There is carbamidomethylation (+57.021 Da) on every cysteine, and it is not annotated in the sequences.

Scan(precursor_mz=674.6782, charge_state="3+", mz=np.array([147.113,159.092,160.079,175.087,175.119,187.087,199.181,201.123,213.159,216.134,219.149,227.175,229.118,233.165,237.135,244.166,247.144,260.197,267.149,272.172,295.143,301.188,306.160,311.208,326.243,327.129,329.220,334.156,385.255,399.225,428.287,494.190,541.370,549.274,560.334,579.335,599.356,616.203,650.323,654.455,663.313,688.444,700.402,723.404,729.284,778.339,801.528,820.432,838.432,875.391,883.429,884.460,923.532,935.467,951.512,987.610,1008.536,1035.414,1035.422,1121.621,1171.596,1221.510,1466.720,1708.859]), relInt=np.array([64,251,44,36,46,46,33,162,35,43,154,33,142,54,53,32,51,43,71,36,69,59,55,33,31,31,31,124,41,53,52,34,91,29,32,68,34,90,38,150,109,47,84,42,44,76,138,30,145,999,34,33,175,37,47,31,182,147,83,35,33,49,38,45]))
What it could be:
- SKLVLIFWCPDNCEIK, probability 99%
Formula: C92H144N22O25S2; Share of listed intensity explained: 53%; Bond coverage: 13 of 15; Protein match: ADF-H domain-containing protein (NEMVEDRAFT_v1g236923, A7S4X7); Location: 81-96; Species: Nematostella vectensis
Fragment annotation: y1 at 147.113, imm(W) at 159.092, internal-LI-CO at 199.181, internal-LV at 213.159, b2 at 216.134, internal-LI at 227.175, y2 at 260.197, internal-FW-CO at 306.160, b3-H2O at 311.208, internal-LVL at 326.243, internal-PDN at 327.129, b3 at 329.220, internal-FW at 334.156, b4 at 428.287, internal-FWC at 494.190, b5 at 541.370, y4 at 549.274, internal-PDNCE at 616.203, b6 at 654.455, y5 at 663.313, internal-PDNCEI at 729.284, y6 at 778.339, b7 at 801.528, y7 at 875.391, b8 at 987.610, y8 at 1035.422, y9 at 1221.510

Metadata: Organism of origin: Nematostella vectensis. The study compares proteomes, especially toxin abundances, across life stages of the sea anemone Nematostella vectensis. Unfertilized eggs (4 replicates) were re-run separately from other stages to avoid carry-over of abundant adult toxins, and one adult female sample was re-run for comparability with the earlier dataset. Proteins were cut into peptides with trypsin. The mass spectrometer used for acquisition was Q Exactive. Charge deconvolution was applied to those fragments whose charge was readable.